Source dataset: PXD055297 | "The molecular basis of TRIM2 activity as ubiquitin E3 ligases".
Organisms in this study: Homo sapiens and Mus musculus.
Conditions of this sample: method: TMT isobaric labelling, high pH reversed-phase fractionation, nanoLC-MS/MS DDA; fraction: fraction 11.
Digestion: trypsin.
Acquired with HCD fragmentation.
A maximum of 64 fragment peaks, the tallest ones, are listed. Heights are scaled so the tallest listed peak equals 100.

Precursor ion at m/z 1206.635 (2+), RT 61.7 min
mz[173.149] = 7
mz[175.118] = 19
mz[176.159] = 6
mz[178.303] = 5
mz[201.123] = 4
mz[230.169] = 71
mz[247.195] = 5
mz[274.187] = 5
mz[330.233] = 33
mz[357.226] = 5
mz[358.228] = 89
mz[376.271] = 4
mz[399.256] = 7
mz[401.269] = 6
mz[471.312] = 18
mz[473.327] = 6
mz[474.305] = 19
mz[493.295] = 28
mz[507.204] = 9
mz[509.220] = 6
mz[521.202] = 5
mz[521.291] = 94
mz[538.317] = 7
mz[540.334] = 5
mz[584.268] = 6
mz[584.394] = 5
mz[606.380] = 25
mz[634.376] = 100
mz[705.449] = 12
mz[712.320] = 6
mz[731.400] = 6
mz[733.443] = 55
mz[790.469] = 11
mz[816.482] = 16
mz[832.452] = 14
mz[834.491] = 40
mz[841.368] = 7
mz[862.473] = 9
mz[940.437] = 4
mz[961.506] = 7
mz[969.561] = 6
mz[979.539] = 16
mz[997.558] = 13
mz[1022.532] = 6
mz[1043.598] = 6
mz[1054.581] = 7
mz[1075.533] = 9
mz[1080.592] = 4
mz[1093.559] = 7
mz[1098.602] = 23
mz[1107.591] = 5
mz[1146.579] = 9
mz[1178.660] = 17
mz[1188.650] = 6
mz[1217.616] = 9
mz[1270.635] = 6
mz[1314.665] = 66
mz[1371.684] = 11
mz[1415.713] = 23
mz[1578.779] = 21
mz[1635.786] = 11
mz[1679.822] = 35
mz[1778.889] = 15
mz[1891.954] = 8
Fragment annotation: {"y1": 175.118, "y2": 274.187, "y4": 474.305, "y6": 731.400, "y7": 832.452, "y10": 1075.533, "y11": 1146.579, "y12": 1217.616, "y13": 1314.665, "y14": 1415.713, "y15": 1578.779, "y16": 1679.822, "y17": 1778.889, "y18": 1891.954, "b1": 358.228, "b2": 521.291, "b3": 634.376, "b4": 733.443, "b5": 834.491, "b6": 997.558, "b7": 1098.602, "y3-H2O": 357.226, "b5-H2O": 816.482, "b6-H2O": 979.539, "b7-H2O": 1080.592, "a1": 330.233, "a2": 493.295, "a3": 606.380, "a4": 705.449, "a6": 969.561, "VT internal": 201.123, "intact tag": 230.169}
Candidate sequences: {"[TMT6plex]-QYLVTYTPAAGGETQEVTVR": 0.99}
Molecular formula: C104[13C]4H171N26[15N]O35
Intensity explained: 79%
Bond coverage: 15 of 19
Organism: Mus musculus
Order not shown by the fragments: G11-E13, Q15-E16, V17-T18